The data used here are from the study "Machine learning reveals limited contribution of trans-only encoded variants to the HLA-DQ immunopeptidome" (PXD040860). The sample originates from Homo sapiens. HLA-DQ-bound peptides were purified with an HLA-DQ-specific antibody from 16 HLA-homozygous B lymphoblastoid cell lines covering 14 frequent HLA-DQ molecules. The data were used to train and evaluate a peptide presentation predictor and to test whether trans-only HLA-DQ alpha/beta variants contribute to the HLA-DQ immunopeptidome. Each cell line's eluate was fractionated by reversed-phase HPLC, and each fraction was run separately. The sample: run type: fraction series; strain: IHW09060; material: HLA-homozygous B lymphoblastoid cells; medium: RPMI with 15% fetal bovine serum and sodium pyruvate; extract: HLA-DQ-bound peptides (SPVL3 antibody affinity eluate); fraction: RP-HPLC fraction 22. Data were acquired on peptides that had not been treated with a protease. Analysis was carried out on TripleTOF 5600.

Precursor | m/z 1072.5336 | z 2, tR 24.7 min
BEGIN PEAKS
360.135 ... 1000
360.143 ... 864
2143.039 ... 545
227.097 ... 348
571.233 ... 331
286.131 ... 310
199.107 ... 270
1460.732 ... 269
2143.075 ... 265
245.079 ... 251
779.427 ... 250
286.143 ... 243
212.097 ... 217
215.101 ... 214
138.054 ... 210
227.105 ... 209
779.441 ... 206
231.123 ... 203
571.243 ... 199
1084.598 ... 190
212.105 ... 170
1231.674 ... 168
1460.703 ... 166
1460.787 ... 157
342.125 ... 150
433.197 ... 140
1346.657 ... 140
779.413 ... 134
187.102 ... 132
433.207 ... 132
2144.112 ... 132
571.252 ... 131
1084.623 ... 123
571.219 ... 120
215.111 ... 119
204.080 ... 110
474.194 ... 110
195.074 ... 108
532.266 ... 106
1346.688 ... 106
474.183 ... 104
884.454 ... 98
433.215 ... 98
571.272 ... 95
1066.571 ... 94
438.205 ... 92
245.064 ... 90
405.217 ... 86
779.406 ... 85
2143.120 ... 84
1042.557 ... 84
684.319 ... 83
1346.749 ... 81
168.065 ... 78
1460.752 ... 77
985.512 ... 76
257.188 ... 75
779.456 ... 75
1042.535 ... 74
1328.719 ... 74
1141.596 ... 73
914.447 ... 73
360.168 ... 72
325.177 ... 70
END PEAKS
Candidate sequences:
1. DVAFVKHSTVFDNLPNPED	almost certain
Formula: C96H142N24O32
Precursor error: +14.2 ppm
Bonds covered: 13 of 18
From protein: Serotransferrin (TF, Q29443)
Protein's organism: Bos taurus
Measured neutral mass: 2143.053 Da
Stretches of unproven order: D1-V2, K6-S8, P17-D19
Marked peaks:
m/z 360.143: y_3
m/z 571.233: y_5
m/z 245.079: y_2-H2O
m/z 286.143: b_3
m/z 215.101: b_2
m/z 1084.598: b_10
m/z 1231.674: b_11
m/z 1460.703: b_13
m/z 342.125: y_3-H2O
m/z 779.413: b_7-H2O
m/z 187.102: a_2
m/z 433.207: b_4
m/z 532.266: b_5
m/z 1346.688: b_12
m/z 474.183: y_4
m/z 884.454: b_8
m/z 1066.571: b_10-H2O
m/z 438.205: int(PNPE)
m/z 405.217: a_4
m/z 684.319: y_6
m/z 985.512: b_9